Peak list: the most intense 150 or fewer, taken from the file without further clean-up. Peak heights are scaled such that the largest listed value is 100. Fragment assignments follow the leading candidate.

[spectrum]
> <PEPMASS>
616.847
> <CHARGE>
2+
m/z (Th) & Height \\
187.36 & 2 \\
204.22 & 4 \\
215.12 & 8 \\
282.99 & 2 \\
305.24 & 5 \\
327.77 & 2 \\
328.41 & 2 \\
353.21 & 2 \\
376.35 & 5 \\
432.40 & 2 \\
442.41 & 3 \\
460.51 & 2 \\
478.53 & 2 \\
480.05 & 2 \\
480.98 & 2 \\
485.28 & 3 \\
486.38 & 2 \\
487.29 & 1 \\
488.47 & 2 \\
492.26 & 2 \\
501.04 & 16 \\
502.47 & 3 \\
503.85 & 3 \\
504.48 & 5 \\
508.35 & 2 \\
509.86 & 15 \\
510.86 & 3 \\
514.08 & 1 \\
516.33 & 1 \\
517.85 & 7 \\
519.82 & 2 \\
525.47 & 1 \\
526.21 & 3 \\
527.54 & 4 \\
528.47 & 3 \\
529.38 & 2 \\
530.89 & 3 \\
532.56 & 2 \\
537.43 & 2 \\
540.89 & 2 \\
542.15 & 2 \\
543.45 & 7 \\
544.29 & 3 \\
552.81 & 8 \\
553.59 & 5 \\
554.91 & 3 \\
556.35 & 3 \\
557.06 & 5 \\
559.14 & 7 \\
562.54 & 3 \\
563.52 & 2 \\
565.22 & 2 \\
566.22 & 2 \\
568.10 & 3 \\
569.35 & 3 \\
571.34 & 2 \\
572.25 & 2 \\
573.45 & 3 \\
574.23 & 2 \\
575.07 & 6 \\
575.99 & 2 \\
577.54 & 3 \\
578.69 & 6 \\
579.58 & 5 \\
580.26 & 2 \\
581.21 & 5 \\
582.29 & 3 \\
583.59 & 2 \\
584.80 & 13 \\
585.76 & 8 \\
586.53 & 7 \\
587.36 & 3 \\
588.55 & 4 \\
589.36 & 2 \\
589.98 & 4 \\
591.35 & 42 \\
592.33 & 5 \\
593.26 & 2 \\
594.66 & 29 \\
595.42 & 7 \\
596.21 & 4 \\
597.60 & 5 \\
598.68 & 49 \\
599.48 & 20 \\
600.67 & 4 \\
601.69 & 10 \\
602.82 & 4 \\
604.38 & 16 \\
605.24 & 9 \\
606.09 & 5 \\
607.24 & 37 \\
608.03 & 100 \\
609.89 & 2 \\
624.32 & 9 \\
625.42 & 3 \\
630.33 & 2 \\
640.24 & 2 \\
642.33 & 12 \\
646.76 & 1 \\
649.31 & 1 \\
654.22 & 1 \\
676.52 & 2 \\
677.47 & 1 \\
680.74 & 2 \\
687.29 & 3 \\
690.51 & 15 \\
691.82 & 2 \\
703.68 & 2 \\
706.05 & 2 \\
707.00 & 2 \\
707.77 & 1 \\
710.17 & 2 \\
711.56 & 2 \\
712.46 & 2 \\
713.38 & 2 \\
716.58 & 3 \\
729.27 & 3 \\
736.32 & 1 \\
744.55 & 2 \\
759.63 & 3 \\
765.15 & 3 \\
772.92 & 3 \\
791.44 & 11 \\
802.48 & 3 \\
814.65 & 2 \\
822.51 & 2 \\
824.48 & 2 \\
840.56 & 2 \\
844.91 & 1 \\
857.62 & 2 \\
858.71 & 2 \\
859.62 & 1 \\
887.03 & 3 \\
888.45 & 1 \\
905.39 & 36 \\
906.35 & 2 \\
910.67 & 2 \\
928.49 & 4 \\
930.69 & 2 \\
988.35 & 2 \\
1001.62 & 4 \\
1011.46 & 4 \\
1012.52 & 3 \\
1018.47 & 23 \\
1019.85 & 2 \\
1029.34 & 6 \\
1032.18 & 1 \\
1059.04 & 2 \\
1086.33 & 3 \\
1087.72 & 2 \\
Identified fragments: 204.22 = y2+ +GK, 305.24 = y3+ +T, 376.35 = y4+ +A, 591.35 = y6+ +SQ, 690.51 = y7+ +V, 791.44 = y8+ +T, 905.39 = y9+ +N, 1018.47 = y10+ +I, 509.86 = y10++, 215.12 = b2+ +TL, 442.41 = b4+ +IN, 543.45 = b5+ +T, 642.33 = b6+ +V, 729.27 = b7+ +S, 928.49 = b9+ +QA, 501.04 = y10-H2O++, 526.21 = b5-NH3+, 624.32 = b6-H2O+, 1011.46 = b10-H2O+, 608.03 = p-H2O++, 544.29 = b5+ iso1, 592.33 = y6+ iso1, 906.35 = y9+ iso1
Top candidate: TLINTVSQATGK
Match probability: 0.99
Competing matches: -
Modifications: none | Molecular formula: C52H93N15O19 | Matched intensity: 40% | Cleavages seen: 9 of 11

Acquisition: Species listed for the study: Bathymodiolus thermophilus and Bathymodiolus azoricus. Sample details: material: gill tissue. The proteins underwent trypsin digestion. Fragment masses are of low resolution, good to about 0.5 m/z.